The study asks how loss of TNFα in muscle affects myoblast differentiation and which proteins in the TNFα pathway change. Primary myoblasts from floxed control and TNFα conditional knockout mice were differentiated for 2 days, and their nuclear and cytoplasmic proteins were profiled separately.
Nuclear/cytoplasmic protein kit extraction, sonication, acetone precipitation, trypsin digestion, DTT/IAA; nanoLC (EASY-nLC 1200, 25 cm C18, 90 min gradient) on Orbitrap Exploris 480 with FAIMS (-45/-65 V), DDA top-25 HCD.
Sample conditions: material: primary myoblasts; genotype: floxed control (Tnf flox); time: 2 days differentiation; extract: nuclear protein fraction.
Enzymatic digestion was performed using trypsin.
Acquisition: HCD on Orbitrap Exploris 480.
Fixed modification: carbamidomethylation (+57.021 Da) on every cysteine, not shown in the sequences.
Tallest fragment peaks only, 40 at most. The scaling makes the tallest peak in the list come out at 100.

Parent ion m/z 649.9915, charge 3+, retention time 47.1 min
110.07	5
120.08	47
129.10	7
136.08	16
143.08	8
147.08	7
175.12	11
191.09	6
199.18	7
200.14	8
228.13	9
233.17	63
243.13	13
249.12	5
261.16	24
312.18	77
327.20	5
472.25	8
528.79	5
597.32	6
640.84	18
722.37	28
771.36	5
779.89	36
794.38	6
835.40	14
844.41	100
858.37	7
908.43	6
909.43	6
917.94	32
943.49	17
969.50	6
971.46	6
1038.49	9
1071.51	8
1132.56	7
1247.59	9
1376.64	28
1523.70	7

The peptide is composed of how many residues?
16 residues in total.

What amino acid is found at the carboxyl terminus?
Residue: arginine (R).

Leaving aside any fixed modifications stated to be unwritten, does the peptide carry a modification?
No, none.

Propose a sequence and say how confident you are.
1. LFEDYSSVVRPVEDHR [confident, 99%]

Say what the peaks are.
y14 2+ = 844.41; y2 = 312.18; a2 = 233.17; immonium F = 120.08; y13 2+ = 779.89; y15 2+ = 917.94; y12 2+ = 722.37; b2 = 261.16; y11 2+ = 640.84; immonium Y = 136.08; y14-H2O 2+ = 835.40; y1 = 175.12; y10 2+ = 597.32; y15-NH3 2+ = 909.43; immonium H = 110.07

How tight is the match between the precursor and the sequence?
Error in ppm: +2.1 (calculated m/z 649.9902).

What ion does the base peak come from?
You are looking at y14 2+ at m/z 844.41, which corresponds to the last 14 residues (EDYSSVVRPVEDHR), charge 2+.

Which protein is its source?
Acetylcholine receptor subunit alpha (Chrna1, P04756), residues 31 to 46.

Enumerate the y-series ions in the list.
y1, y2, y10, y11, y12, y13, y14 and y15.